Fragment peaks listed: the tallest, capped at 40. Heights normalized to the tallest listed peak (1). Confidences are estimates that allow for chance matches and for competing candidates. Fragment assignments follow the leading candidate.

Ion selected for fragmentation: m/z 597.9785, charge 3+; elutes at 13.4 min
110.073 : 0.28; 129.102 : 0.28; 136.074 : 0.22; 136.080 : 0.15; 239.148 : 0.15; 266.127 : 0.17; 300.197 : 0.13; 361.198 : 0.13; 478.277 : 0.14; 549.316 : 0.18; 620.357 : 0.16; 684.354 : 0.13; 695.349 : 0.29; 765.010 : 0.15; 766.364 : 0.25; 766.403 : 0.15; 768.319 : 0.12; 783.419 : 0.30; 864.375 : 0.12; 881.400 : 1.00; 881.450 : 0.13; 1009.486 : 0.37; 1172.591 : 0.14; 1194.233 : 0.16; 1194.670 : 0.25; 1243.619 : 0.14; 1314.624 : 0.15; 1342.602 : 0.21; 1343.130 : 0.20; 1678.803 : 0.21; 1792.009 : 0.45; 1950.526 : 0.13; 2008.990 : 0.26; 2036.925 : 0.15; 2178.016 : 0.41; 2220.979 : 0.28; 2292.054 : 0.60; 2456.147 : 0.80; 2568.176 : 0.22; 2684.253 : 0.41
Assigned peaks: y(5) (695.349), y(6) (766.364), y(7) (881.400), y(8) (1009.486), y(10) (1243.619), y(11) (1314.624), b(2) (266.127), b(4) (478.277), b(5) (549.316), b(6) (620.357), b(7) (783.419), y(7)-NH3 (864.375), b(3)-H2O (361.198), b(7)-NH3 (766.403), imm. H (110.073), imm. Y (136.074)
Best candidate: HQLVAAYKDAYERDL - 99%
Modifications: none; Theoretical neutral mass: 1790.8951 Da; Error: +10.3 ppm; Explained intensity: 40%; Backbone bonds with an ion: 8 of 14; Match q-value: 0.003; Protein match: Annexin A6 (ANXA6, P08133); Location: 128-142; Order not fixed by the main ion series: H1-Q2, L3-V4, Y11-L15

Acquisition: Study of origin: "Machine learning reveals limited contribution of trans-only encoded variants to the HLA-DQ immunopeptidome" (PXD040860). Organism: Homo sapiens. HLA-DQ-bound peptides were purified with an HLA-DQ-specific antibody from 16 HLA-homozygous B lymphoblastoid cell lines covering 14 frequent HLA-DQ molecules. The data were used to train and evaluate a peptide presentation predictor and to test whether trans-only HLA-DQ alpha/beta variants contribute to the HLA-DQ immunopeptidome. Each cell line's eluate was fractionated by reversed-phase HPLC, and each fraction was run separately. HLA-DQ affinity purification with SPVL3 antibody from cell pellets, acid elution, offline C18 RP-HPLC fractionation at pH 2 (2-min fractions), with iRT peptides added; nanoLC C18 gradient, TripleTOF 5600, positive mode IDA with CID. Note that the peptides were measured with no protease digestion. Run on TripleTOF 5600.